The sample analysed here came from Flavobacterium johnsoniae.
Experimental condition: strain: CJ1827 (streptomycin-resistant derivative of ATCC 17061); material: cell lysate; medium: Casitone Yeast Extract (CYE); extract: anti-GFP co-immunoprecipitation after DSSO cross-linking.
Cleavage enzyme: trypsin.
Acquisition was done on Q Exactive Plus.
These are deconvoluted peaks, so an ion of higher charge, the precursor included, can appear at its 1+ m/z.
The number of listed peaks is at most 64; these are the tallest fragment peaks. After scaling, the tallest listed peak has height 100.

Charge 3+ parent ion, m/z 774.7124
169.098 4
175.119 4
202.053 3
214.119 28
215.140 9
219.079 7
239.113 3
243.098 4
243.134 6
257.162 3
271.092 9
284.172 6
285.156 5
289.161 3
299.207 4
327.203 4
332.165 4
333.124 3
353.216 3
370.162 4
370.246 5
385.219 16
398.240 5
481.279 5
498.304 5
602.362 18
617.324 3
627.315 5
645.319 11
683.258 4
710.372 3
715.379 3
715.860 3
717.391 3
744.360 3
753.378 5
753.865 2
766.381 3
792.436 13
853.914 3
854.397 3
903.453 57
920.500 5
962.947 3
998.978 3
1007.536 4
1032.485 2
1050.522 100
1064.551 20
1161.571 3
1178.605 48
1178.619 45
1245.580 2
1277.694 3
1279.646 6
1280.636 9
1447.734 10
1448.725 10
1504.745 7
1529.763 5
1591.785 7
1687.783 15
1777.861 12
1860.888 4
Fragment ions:
m/z 214.119: b(3)
m/z 284.172: y(2)
m/z 299.207: a(4)
m/z 327.203: b(4)
m/z 332.165: int LAM[+15.9949]
m/z 370.246: a(5)
m/z 385.219: y(3)
m/z 398.240: b(5)
m/z 481.279: y(4)-17
m/z 498.304: y(4)
m/z 715.860: y(13)-17^2
m/z 753.378: precursor-64^3
m/z 792.436: y(6)
m/z 853.914: y(16)^2
m/z 920.500: y(7)
m/z 962.947: y(18)^2
m/z 1007.536: y(8)
m/z 1064.551: y(9)
m/z 1161.571: y(10)-17
m/z 1178.605: y(10)
m/z 1279.646: y(11)
m/z 1447.734: y(13)
m/z 1448.725: y(13) isotope
m/z 1504.745: y(14)
m/z 1591.785: y(15)
m/z 1777.861: y(17)
m/z 1860.888: y(18)-64
Ranked matches:
#1 GGVLAM[+15.9949]AN[+0.9840]SGPATNGSQFFITHK [0.95]
Modified residues: oxidation on M6 and deamidation on N8
Elemental formula: C101H156N28O33S
Mass error: +1.9 ppm
Bonds covered: 17 of 22
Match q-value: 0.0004
Measured neutral mass: 2321.115 Da